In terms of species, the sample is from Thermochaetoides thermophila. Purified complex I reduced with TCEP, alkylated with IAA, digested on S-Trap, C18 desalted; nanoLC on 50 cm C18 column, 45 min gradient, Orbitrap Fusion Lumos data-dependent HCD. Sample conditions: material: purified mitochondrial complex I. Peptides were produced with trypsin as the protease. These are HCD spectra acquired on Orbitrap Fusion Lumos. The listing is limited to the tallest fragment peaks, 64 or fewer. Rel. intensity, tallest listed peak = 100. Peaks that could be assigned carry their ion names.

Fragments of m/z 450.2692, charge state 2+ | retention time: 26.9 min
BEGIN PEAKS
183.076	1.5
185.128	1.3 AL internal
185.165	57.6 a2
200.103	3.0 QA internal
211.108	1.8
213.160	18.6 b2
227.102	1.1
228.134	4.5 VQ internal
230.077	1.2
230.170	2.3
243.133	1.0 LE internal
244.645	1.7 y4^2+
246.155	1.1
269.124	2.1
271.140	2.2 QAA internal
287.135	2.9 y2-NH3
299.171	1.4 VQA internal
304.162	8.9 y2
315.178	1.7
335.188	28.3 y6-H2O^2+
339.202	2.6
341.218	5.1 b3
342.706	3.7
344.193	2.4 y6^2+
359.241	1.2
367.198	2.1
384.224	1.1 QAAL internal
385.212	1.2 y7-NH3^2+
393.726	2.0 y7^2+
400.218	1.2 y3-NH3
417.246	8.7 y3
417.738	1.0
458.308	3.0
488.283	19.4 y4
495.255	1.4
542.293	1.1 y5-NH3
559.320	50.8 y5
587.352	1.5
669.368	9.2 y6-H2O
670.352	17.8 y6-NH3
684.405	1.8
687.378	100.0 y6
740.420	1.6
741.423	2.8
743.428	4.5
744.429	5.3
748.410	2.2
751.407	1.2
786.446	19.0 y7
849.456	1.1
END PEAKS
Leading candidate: IVQAALER, firm, 99%
Formula: C39H70N12O12
Calculated mass: 898.5236 Da
Backbone bonds with an ion: 6 of 7
Protein: Uncharacterized protein (CTHT_0057800, G0SCM9)
Protein's organism: Chaetomium thermophilum
Precursor neutral mass: 898.524 Da